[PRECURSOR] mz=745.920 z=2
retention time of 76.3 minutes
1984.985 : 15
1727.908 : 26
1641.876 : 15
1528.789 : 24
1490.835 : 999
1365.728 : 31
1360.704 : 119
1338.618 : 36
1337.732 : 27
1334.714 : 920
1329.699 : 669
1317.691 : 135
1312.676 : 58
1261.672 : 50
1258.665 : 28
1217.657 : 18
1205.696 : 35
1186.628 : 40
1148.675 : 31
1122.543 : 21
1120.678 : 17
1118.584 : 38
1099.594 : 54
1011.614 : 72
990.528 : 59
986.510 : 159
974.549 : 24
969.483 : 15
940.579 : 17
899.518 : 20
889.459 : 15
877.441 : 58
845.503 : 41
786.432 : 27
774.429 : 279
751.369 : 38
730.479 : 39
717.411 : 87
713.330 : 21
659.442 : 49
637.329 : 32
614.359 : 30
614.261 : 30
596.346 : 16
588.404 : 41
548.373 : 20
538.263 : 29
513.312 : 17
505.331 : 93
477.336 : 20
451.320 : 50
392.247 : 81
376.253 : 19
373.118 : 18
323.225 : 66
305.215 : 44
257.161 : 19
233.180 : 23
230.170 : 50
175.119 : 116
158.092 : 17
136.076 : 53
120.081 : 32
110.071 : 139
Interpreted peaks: y1 175.119; y6 774.429; y7 889.459; y8 986.510; y9 1099.594; b1 392.247; b2 505.331; b4 717.411; b5 877.441; b6 990.528; b7 1118.584; b8 1217.657; y1-NH3 158.092; y2-NH3 257.161; y8-NH3 969.483; a2 477.336; precursor 1490.835; int(PDC(cam)) 373.118; int(PDC(cam)LQ) 614.261; int(PDC(cam)LQV) 713.330; whole tag 305.215
Assignment: (tmtpro)-SLPDC(cam)LQVVR (near certain, 99%)
Calculated mass: 1489.8247 Da
Measured neutral mass: 1489.825 Da
Termini: one end was not made by the enzyme
Order not fixed by the main ion series: none

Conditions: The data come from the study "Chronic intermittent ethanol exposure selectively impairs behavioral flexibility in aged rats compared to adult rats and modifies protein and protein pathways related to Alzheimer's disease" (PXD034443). Origin (species): Rattus norvegicus. The sample: material: hippocampus; time: young adult (8 weeks old at start); tmt mix: ethanol gavage and water gavage rats; fraction: 4. Digest: trypsin. MS used: Q Exactive HF.